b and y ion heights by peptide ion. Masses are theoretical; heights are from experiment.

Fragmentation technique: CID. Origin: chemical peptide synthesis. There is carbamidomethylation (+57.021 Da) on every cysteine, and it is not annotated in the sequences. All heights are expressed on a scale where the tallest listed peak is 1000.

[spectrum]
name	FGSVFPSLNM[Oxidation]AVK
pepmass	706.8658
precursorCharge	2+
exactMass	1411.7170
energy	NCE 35
m/z  I  ion
205.0972  5  b2
246.1812  4  y2
292.1292  25  b3
317.2183  7  y3
346.1940  20  y6(2+)
389.7100  1  y7(2+)
391.1976  48  b4
438.2364  39  y8(2+)
464.2537  15  y4
511.7706  74  y9(2+)
538.2660  140  b5
561.3048  3  y10(2+)
578.2966  37  y5
604.8208  13  y11(2+)
633.3315  6  y12(2+)
635.3188  17  b6
691.3807  14  y6
722.3508  3  b7
778.4128  39  y7
835.4349  15  b8
875.4655  1000  y8
949.4778  4  b9
1022.5339  338  y9
1096.5132  3  b10
1121.6023  18  y10
1167.5503  7  b11
1208.6344  4  y11
1265.6559  3  y12
1266.6188  28  b12

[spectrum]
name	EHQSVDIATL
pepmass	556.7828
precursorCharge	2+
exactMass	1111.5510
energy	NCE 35
m/z  I  ion
233.1496  260  y2
267.1088  15  b2
304.1867  114  y3
348.6510  1  b6(2+)
395.1674  11  b3
405.1931  11  b7(2+)
417.2708  38  y4
440.7116  164  b8(2+)
482.1994  745  b4
491.2354  1000  b9(2+)
492.2614  10  y9(2+)
532.2977  92  y5
581.2678  90  b5
631.3661  6  y6
696.2947  76  b6
718.3981  5  y7
809.3788  313  b7
846.4567  8  y8
880.4159  546  b8
981.4636  75  b9
983.5156  1  y9

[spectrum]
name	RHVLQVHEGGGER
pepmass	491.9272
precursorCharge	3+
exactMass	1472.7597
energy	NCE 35
m/z  I  ion
147.5873  26  b2(2+)
175.1190  59  y1
181.0951  4  y3(2+)
197.1215  15  b3(2+)
238.1166  13  y5(2+)
253.6635  25  b4(2+)
294.1673  29  b2
302.6379  11  y6(2+)
317.6928  198  b5(2+)
361.1830  21  y3
367.2270  79  b6(2+)
371.1674  382  y7(2+)
393.2357  50  b3
418.2045  62  y4
420.7016  68  y8(2+)
435.7565  353  b7(2+)
475.2259  1000  y5
500.2778  203  b8(2+)
506.3198  72  b4
528.7885  89  b9(2+)
541.2729  48  y10(2+)
557.2993  21  b10(2+)
590.8071  33  y11(2+)
604.2686  574  y6
634.3784  203  b5
650.3312  233  b12(2+)
659.3365  179  y12(2+)
733.4468  427  b6
741.3275  195  y7
840.3959  58  y8
870.5057  13  b7
968.4544  9  y9
999.5483  5  b8
1081.5385  13  y10
1113.5912  1  b10
1180.6069  4  y11

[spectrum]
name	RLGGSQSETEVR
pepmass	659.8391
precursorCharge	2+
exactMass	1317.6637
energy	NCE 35
m/z  I  ion
270.1924  13  b2
274.1874  706  y2
300.1666  10  b6(2+)
327.2139  7  b3
360.6798  1  y6(2+)
384.2354  11  b4
403.2299  14  y3
408.2039  7  b8(2+)
458.7278  19  b9(2+)
468.2251  2  y8(2+)
471.2674  21  b5
496.7358  8  y9(2+)
504.2776  267  y4
525.2465  1  y10(2+)
572.7833  11  b11(2+)
599.3260  62  b6
633.3203  37  y5
686.3580  43  b7
720.3522  47  y6
815.4006  322  b8
848.4108  22  y7
916.4483  77  b9
935.4429  16  y8
992.4644  19  y9
1045.4908  1000  b10
1049.4858  121  y10
1144.5593  159  b11
1162.5698  137  y11

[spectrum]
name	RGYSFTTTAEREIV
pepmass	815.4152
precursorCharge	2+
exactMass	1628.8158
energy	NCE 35
m/z  I  ion
231.1703  4  y2
360.2129  13  y3
377.1932  15  b3
409.2243  8  y7(2+)
464.2252  49  b4
493.2405  8  b9(2+)
510.2720  4  y9(2+)
516.3140  408  y4
557.7618  5  b10(2+)
611.2936  129  b5
627.3223  195  y11(2+)
635.8124  605  b11(2+)
645.3566  110  y5
700.3337  1000  b12(2+)
708.8539  20  y12(2+)
712.3413  100  b6
716.3937  165  y6
737.3646  16  y13(2+)
756.8757  728  b13(2+)
817.4414  2  y7
914.4366  147  b8
918.4891  97  y8
985.4738  275  b9
1019.5367  109  y9
1114.5164  678  b10
1166.6052  82  y10
1253.6372  160  y11
1399.6600  3  b12
1416.7006  52  y12
1473.7220  196  y13